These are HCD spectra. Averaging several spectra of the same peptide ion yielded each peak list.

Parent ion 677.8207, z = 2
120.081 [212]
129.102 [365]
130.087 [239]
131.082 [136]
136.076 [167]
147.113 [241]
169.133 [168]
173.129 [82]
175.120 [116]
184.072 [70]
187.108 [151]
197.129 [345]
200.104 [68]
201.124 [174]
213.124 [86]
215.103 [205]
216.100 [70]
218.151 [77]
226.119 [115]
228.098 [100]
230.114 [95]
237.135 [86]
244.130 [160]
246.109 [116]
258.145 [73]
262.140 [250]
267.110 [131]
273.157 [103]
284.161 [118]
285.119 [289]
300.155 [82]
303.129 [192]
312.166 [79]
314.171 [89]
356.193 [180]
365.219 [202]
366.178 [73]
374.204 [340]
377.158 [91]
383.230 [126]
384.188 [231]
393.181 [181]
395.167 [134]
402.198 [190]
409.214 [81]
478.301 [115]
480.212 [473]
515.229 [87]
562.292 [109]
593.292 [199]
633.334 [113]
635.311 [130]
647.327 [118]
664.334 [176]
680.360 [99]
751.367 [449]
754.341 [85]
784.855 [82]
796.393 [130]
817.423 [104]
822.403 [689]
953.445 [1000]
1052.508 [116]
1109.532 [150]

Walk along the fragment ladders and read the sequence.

The precursor at m/z 677.8207 with charge 2+ has a neutral mass of 1353.627 Da.

From a start of water plus a proton (19.018), the y ions read from the C-terminal end:
y1 147.113: +128.095 = K
y2 262.140: +115.027 = D
y3 393.181: +131.041 = M
y4 480.212: +87.031 = S
y5 593.292: +113.080 = L/I
y6 664.334: +71.042 = A
y7 751.367: +87.033 = S
y8 822.403: +71.036 = A
y9 953.445: +131.042 = M
y10 1052.508: +99.063 = V
y11 1109.532: +57.024 = G
From the final y ion to the whole peptide (MH+): 245.10 = a gap that fits M + N (order open)

For the b series, read from the N-terminus and start from a proton (1.007):
b? 246.109: +245.102 = a gap that fits M + N (order open)
b? 303.129: +57.020 = G
b? 402.198: +99.069 = V

Result: {245.102}GVMASALSMDK, incomplete where a mass is shown. Any L could be I.

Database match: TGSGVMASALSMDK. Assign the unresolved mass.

Gap 245.102 -> TGS (245.101)
The peptide's calculated mass is 1353.627 Da.

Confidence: firm, 99%
Peak identities:
- 147.11: y1
- 262.14: y2
- 393.18: y3
- 480.21: y4
- 593.29: y5
- 664.33: y6
- 751.37: y7
- 822.40: y8
- 953.45: y9
- 1052.51: y10
- 1109.53: y11
- 246.11: b3
- 303.13: b4
- 402.20: b5
- 129.10: y1-H2O
- 130.09: y1-NH3
- 244.13: y2-H2O
- 228.10: b3-H2O
- 285.12: b4-H2O
- 384.19: b5-H2O
- 515.23: b6-H2O
- 131.08: a2
- 374.20: a5
- 173.13: internal-LS-CO
- 201.12: internal-LS
- 230.11: internal-ASA